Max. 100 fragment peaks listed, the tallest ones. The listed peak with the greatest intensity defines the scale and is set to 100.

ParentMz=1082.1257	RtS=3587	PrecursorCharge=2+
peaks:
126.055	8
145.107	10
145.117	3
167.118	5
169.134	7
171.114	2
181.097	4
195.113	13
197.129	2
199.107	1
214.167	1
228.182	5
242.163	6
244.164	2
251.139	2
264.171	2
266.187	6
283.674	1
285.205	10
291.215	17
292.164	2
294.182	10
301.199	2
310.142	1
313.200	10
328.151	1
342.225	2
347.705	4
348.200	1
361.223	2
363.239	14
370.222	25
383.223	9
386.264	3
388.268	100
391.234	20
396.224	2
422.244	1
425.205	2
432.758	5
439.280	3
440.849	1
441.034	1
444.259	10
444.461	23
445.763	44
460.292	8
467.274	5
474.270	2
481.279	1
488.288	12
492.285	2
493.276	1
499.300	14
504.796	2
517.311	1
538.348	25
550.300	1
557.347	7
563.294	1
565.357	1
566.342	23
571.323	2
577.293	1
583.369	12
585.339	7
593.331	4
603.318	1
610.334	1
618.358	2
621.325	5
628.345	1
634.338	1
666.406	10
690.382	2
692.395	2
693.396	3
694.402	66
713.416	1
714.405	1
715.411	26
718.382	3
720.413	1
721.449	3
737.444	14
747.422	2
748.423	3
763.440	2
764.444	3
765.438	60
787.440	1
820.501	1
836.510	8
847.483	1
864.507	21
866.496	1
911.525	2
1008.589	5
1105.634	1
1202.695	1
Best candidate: [+144.1021]-PAGPVQAVPPPPPVPTEPK[+144.1021] (almost certain)
Mods: an iTRAQ 4-plex tag on the N-terminus and an iTRAQ 4-plex tag on K19
Formula: C96[13C]6H163N23[15N]2O26
Cleavages seen: 17 of 18
From protein: Splicing factor 3A subunit 1 (SF3A1, Q15459)
Observed mass: 2162.237 Da
Fragment matches:
| m/z | ion |
|---|---|
| 167.12 | int PP-CO |
| 169.13 | int PV-CO |
| 171.11 | int AV |
| 181.10 | int PT-H2O |
| 195.11 | int PP |
| 197.13 | int PV |
| 199.11 | int PT |
| 214.17 | a1 |
| 242.16 | b1 |
| 285.21 | a2 |
| 291.22 | y1 |
| 292.16 | int PPP |
| 294.18 | int VPP |
| 310.14 | int PTE-H2O |
| 313.20 | b2 |
| 328.15 | int PTE |
| 342.23 | a3 |
| 370.22 | b3 |
| 388.27 | y2 |
| 391.23 | int VPPP |
| 396.22 | int PVQA |
| 425.21 | int PTEP |
| 439.28 | a4 |
| 467.27 | b4 |
| 488.29 | int PPPPV |
| 492.29 | int PPVPT |
| 499.30 | y3-H2O |
| 517.31 | y3 |
| 538.35 | a5 |
| 566.34 | b5 |
| 585.34 | int PPPPPV |
| 593.33 | y10-NH3++ |
| 618.36 | y4 |
| 621.33 | int PPVPTE |
| 666.41 | a6 |
| 694.40 | b6 |
| 715.41 | y5 |
| 737.44 | a7 |
| 747.42 | b7-H2O |
| 765.44 | b7 |
| 836.51 | a8 |
| 847.48 | b8-NH3 |
| 864.51 | b8 |
| 911.53 | y7 |
| 1008.59 | y8 |
| 1105.63 | y9 |
| 1202.70 | y10 |

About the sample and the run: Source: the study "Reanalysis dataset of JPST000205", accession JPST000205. The sample analysed here came from Homo sapiens. Quantitative proteomics comparing a metastatic clone of the colorectal cancer cell line HCT116 with its non-metastatic parent clone. Samples were iTRAQ 4-plex labelled (metastatic: 116/117. Sample conditions: strain: HCT116; material: cells; health: colorectal cancer; itraq mix: metastatic clone (116, 117) vs non-metastatic parent clone (114, 115). Digestion was done with trypsin. Spectra from LTQ Orbitrap Velos.